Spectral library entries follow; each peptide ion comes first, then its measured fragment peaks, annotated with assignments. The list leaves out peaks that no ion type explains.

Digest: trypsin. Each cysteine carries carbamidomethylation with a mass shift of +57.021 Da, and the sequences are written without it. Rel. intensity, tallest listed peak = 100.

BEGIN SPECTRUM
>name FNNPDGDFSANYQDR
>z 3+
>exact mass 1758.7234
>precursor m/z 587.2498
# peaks
136.076 <100> immonium Y; 695.312 <59> y5+; 175.119 <54> y1+; 581.267 <45> y4+
385.138 <24> internal PDGD; 853.384 <20> y7+; 418.202 <18> y3+; 678.289 <17> y5-NH3+
262.118 <15> b2+; 213.087 <14> internal PD; 290.147 <13> y2+; 245.094 <11> b2-NH3+
131.081 <8> internal SA-CO; 159.076 <8> internal SA
END SPECTRUM
Match probability: 0.99

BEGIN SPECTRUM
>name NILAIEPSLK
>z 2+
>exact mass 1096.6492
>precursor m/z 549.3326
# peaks
86.096 <100> immonium L/I; 200.139 <89> a2+; 444.282 <33> y4+; 228.134 <25> b2+
870.531 <21> y8+; 84.044 <16> immonium E-H2O; 757.441 <16> y7+; 173.129 <14> internal SL-CO
183.113 <13> internal SL-H2O; 87.055 <8> a1+; 147.113 <8> y1+; 341.219 <7> b3+
130.087 <7> y1-NH3+; 84.081 <7> immonium K-NH3; 129.102 <7> y1-H2O+; 686.406 <6> y6+
185.129 <5> internal LA; 185.092 <5> internal PS; 555.315 <4> y5-H2O+; 157.133 <4> internal LA-CO
573.319 <2> y5+; 102.055 <2> immonium E; 201.123 <2> internal SL; 260.198 <2> y2+
167.081 <2> internal PS-H2O
END SPECTRUM
Match probability: 0.99